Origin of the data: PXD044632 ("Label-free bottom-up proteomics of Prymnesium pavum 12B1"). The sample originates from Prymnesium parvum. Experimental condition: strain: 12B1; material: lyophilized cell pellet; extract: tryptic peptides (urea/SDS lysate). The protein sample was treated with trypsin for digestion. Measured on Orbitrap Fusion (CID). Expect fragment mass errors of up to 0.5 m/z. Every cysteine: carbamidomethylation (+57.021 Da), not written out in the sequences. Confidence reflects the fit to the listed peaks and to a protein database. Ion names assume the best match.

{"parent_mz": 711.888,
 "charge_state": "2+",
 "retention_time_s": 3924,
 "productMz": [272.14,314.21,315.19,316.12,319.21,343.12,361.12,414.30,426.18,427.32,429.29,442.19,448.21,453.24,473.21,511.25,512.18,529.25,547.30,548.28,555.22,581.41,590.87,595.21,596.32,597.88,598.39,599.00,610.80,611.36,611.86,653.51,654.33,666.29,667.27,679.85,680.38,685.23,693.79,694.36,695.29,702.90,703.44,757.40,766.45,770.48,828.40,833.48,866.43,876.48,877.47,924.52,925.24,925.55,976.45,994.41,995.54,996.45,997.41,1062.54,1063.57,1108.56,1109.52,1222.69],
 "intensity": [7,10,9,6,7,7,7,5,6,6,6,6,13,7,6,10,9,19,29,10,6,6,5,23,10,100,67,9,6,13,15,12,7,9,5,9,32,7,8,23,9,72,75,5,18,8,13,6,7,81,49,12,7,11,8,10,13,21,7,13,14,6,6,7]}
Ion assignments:
272.14 → y3-NH3
426.18 → y4
473.21 → b4
597.88 → y12(2+)
653.51 → y7
702.90 → prec-H2O(2+)
766.45 → y8
770.48 → b7
866.43 → b9-H2O
Ranked matches:
- EVPM(+15.99)AILGGIHAAK, 90%
PTMs: oxidation on M4 | Calculated monoisotopic mass: 1421.7701 Da | Intensity explained: 23% | From protein: Small ribosomal subunit protein uS5 (AB1Y20_004069, A0AB34J8R8) | Organism: Prymnesium parvum